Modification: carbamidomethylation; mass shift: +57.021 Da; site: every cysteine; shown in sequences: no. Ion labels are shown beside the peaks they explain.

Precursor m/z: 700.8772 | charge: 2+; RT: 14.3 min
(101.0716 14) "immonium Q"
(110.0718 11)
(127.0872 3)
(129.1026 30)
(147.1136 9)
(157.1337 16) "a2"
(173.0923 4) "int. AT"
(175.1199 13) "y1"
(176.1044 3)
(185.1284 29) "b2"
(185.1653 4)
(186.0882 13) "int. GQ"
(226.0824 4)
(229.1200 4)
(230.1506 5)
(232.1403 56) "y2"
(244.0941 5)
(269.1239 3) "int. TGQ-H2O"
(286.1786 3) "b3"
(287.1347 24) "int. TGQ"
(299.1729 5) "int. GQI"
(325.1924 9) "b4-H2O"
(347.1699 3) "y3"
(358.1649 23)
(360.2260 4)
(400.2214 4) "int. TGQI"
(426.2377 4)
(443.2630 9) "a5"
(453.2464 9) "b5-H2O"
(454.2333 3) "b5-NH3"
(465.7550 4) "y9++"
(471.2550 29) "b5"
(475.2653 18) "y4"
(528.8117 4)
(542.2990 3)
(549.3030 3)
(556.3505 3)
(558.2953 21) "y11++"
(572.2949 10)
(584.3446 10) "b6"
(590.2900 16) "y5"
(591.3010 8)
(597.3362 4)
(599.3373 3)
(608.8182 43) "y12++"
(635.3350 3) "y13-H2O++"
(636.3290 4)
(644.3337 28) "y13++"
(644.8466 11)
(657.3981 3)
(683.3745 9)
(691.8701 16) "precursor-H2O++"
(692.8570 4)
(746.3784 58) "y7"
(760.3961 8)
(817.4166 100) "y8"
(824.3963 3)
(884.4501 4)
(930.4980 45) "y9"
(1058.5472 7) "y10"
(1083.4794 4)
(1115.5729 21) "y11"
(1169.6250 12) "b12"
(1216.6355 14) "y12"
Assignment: IATGQIAGVDKDGR (0.99)
Modified residues: none; Formula: C58H101N19O21; Bond coverage: 12 of 13; Observed mass: 1399.740 Da; Residues the ladder does not order: G8-V9

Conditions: Material from Homo sapiens was analysed. The spectra were recorded with HCD fragmentation.